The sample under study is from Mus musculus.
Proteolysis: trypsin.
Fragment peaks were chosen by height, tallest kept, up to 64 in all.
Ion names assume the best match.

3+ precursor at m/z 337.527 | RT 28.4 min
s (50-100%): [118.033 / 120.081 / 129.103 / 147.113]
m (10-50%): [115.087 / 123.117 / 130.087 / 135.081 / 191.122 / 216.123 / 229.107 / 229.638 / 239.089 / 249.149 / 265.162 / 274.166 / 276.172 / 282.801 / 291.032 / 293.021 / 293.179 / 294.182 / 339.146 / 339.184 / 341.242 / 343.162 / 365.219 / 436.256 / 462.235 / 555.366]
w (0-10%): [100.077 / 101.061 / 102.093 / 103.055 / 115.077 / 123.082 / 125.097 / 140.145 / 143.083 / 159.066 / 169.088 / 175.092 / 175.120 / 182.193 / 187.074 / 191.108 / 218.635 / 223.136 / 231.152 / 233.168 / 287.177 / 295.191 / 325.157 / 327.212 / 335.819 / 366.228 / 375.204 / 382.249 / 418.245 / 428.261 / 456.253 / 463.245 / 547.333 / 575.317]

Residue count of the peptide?
9 residues.

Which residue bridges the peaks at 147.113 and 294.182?
Difference 147.069, in line with phenylalanine (F) (residue mass 147.068).

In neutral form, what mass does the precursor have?
1009.559 Da, where the mass equals 3 times (m/z − 1.00728).

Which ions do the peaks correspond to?
- 120.081: immonium F
- 129.103: y1-H2O
- 147.113: y1
- 294.182: y2
- 365.219: y3
- 436.256: y4
- 130.087: y1-NH3
- 462.235: b4
- 276.172: b2
- 575.317: b5
- 418.245: y4-H2O

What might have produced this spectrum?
{"FKGEIAAFK": 0.99}

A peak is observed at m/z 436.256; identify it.
The signal at m/z 436.256 is annotated y4: the last 4 residues (AAFK), charge 1+.

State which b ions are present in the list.
b2, b4 and b5.

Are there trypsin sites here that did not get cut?
Total missed: 1 (after K2).

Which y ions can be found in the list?
y1, y2, y3 and y4.